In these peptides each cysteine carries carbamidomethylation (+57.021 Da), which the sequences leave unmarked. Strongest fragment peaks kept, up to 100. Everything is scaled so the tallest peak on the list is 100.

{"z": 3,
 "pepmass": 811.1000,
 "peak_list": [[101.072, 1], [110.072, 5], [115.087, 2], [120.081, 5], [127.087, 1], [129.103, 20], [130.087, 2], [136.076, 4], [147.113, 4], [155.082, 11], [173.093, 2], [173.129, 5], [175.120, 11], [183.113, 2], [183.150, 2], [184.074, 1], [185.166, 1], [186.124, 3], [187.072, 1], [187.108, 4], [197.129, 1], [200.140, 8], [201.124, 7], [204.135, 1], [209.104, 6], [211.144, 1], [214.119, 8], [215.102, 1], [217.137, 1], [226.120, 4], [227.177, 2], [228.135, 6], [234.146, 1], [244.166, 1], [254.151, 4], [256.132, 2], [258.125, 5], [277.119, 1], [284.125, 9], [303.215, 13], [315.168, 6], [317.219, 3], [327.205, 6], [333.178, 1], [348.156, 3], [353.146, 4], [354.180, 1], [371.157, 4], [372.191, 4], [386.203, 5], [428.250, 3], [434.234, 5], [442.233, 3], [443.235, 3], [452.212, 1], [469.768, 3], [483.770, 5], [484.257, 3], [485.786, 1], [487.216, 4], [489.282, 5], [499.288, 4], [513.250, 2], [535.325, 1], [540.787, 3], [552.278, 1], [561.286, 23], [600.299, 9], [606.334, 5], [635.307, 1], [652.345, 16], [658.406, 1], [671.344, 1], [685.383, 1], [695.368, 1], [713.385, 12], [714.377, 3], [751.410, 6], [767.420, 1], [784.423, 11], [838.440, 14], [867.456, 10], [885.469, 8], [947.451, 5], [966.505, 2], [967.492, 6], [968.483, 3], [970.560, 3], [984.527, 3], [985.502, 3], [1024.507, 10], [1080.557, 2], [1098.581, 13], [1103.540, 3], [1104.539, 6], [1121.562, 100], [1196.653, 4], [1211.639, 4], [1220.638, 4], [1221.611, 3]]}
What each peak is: 175.120 y1 +R, 303.215 y2 +K, 489.282 y4 +GE, 652.345 y5 +Y, 751.410 y6 +V, 838.440 y7 +S, 967.492 y8 +E, 1024.507 y9 +G, 1121.562 y10 +P, 561.286 y10++, 1220.638 y11 +V, 372.191 b4, 487.216 b5 +D, 600.299 b6 +L, 713.385 b7 +L, 784.423 b8 +A, 885.469 b9 +T, 443.235 b9++, 984.527 b10 +V, 1098.581 b11 +N, 606.334 b12++ +L, 635.307 y5-NH3, 1103.540 y10-H2O, 1104.539 y10-NH3, 552.278 y10-H2O++, 226.120 b3-NH3, 354.180 b4-H2O, 695.368 b7-H2O, 867.456 b9-H2O, 434.234 b9-H2O++, 483.770 b10-H2O++, 484.257 b10-NH3++, 1080.557 b11-H2O, 540.787 b11-H2O++, 127.087 PG-CO internal, 155.082 PG internal, 173.093 AT internal, 173.129 TV-CO internal, 183.113 TV-H2O internal, 186.124 GK internal, 187.072 GE internal, 187.108 SV internal, 197.129 VP internal, 200.140 NL-CO internal, 201.124 TV internal, 214.119 VN internal, 227.177 LL internal, 228.135 NL internal, 254.151 VPG internal, 284.125 PGE internal, 315.168 GKE internal, 327.205 VNL internal, 371.157 PGES internal, 386.203 ATVN internal, 428.250 TVNL internal, 136.076 imm. Y
Candidate sequences:
#1 GGKEDLLATVNLVPGESVYGEKR (confidence 99%)
Molecular formula: C106H175N29O36 | Calculated monoisotopic mass: 2430.2755 Da | Matched intensity: 77% | Bond coverage: 18 of 22 | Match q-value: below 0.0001 | Organism: Neurospora crassa | Residues the ladder does not order: G1-E4, G20-E21

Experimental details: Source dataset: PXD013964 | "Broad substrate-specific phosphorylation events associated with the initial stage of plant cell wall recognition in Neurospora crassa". Sample organism: Neurospora crassa. Experimental condition: strain: FGSC 2489; genotype: wild type; medium: Vogel's salts, pre-grown on 2% sucrose; treatment: D-xylose; dose: 2 mM; time: 2 minute. Digestion protease: trypsin. MS instrument: Q Exactive.